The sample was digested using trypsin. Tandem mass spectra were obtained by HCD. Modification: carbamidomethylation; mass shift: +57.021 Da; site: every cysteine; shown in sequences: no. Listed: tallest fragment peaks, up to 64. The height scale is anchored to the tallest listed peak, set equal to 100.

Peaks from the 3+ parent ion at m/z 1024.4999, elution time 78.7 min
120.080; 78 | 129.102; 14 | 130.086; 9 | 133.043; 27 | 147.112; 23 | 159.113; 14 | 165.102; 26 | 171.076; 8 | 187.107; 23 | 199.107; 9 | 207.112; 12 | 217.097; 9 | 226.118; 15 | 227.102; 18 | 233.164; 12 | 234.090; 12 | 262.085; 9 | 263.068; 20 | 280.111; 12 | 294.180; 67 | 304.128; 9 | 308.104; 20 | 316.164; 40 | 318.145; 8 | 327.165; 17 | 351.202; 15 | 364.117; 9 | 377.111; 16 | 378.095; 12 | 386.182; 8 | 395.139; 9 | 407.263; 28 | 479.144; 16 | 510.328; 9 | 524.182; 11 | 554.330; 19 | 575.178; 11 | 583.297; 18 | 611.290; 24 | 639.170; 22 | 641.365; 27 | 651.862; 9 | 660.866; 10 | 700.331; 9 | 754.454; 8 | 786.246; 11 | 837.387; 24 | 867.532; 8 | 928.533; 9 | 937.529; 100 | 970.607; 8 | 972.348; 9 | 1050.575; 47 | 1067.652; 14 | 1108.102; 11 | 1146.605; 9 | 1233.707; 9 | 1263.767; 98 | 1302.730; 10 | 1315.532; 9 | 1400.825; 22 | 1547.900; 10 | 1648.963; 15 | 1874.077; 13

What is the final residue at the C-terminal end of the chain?
Residue: lysine (K).

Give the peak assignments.
y1+ +K at 147.112 | y2+ +F at 294.180 | y3+ +L at 407.263 | y4+ +F at 554.330 | y5+ +S at 641.365 | y6+ +L at 754.454 | y7+ +L at 867.532 | y9+ +LS at 1067.652 | y11+ +PV at 1263.767 | y12+ +H at 1400.825 | y13+ +F at 1547.900 | y14+ +T at 1648.963 | y16+ +PQ at 1874.077 | y16++ at 937.529 | y18++ +PE at 1050.575 | y19++ +D at 1108.102 | b2+ +VS at 187.107 | b8+ at 972.348 | y1-H2O+ at 129.102 | y1-NH3+ at 130.086 | y16-H2O++ at 928.533 | b3-H2O+ at 316.164 | a2+ at 159.113 | int(PE-CO) at 199.107 | int(PQ) at 226.118 | int(PE) at 227.102 | int(CT-CO) at 234.090 | int(CT) at 262.085 | int(DM[+15.9949]) at 263.068 | int(FC-CO) at 280.111 | int(FC) at 308.104 | int(PQT) at 327.165 | int(TDM[+15.9949]) at 364.117 | int(CTD) at 377.111 | int(DM[+15.9949]D) at 378.095 | int(TFH) at 386.182 | int(SFC) at 395.139 | int(TDM[+15.9949]D) at 479.144 | int(PVLSL) at 510.328 | int(FCTD) at 524.182 | int(PQTFH) at 611.290 | int(PEPQTF) at 700.331 | imm. F at 120.080 | imm. C(cam) at 133.043

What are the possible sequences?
{"VSFCTDM[+15.9949]DPEPQTFHPVLSLLSFLFK": 0.99}

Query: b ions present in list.
b2 and b8.